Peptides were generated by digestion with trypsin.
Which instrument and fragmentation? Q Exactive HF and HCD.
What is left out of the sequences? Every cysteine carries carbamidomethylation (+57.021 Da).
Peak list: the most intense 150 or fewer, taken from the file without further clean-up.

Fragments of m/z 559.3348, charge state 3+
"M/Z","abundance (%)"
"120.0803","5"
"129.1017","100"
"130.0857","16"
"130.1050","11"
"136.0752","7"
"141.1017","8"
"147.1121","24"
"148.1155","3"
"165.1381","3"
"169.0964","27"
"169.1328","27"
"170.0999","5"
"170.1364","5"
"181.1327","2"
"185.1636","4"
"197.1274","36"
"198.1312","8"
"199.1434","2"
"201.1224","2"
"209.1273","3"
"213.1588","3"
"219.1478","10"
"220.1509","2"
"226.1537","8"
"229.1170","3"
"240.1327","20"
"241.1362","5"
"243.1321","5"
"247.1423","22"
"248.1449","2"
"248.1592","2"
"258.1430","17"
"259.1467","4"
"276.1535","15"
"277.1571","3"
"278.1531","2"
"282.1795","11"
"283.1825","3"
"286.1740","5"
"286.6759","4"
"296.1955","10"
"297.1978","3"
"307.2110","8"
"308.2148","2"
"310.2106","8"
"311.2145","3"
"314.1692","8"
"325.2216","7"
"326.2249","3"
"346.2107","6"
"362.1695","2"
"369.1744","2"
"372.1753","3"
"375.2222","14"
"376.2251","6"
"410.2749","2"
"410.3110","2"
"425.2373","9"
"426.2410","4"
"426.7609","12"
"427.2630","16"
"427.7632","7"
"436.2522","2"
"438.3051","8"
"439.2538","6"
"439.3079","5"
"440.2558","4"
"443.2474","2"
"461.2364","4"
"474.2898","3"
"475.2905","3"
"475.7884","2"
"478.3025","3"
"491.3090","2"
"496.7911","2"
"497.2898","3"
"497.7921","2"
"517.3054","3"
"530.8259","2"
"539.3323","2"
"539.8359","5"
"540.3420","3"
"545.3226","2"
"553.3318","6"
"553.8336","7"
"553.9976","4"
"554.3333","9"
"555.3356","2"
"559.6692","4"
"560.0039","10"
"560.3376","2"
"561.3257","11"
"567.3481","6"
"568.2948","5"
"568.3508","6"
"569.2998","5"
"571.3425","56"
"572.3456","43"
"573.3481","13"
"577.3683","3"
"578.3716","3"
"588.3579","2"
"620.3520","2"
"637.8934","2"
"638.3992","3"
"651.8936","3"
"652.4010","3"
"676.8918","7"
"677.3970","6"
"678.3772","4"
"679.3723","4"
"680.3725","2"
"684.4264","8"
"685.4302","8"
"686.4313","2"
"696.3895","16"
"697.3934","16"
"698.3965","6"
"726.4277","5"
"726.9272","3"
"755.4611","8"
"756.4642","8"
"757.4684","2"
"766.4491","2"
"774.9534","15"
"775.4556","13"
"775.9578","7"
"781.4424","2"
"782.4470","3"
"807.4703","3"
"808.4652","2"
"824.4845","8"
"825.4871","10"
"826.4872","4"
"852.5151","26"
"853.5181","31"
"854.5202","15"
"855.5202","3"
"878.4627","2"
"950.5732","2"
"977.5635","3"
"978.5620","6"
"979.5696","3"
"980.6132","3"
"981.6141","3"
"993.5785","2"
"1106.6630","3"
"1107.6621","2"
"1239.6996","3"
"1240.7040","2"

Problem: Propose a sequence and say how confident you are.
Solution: KPVIEEKPAIPVVEK
Certainty: secure, 99%

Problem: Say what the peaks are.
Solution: 147.1121 y1, 276.1535 y2, 375.2222 y3, 474.2898 y4, 571.3425 y5, 286.1740 y5++, 684.4264 y6, 755.4611 y7, 852.5151 y8, 426.7609 y8++, 980.6132 y9, 226.1537 b2, 325.2216 b3, 438.3051 b4, 567.3481 b5, 696.3895 b6, 824.4845 b7, 496.7911 b9++, 553.3318 b10++, 129.1017 y1-H2O, 130.0857 y1-NH3, 258.1430 y2-H2O, 209.1273 b2-NH3, 307.2110 b3-H2O, 678.3772 b6-H2O, 410.3110 a4, 282.1795 int PAI, 296.1955 int PVV, 310.2106 int PVI, 372.1753 int IEE, 410.2749 int KPAI, 425.2373 int PVVE, 439.2538 int PVIE, 478.3025 int PAIPV, 568.2948 int PVIEE, 577.3683 int PAIPVV, 130.1050 y1-H2O M+1, 148.1155 y1 M+1, 259.1467 y2-H2O M+1, 277.1571 y2 M+1, 283.1825 int PAI M+1, 297.1978 int PVV M+1, 308.2148 b3-H2O M+1, 311.2145 int PVI M+1, 326.2249 b3 M+1, 376.2251 y3 M+1, 426.2410 int PVVE M+1, 439.3079 b4 M+1, 553.8336 b10++ M+1, 554.3333 b10++ M+2, 572.3456 y5 M+1, 573.3481 y5 M+2, 981.6141 y9 M+1

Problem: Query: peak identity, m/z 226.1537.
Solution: m/z 226.1537 represents b2, namely the first 2 residues (KP), charge 1+.

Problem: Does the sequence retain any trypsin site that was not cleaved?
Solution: The peptide contains none.

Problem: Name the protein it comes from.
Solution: Titin (Ttn, A2ASS6), residues 12441 to 12455.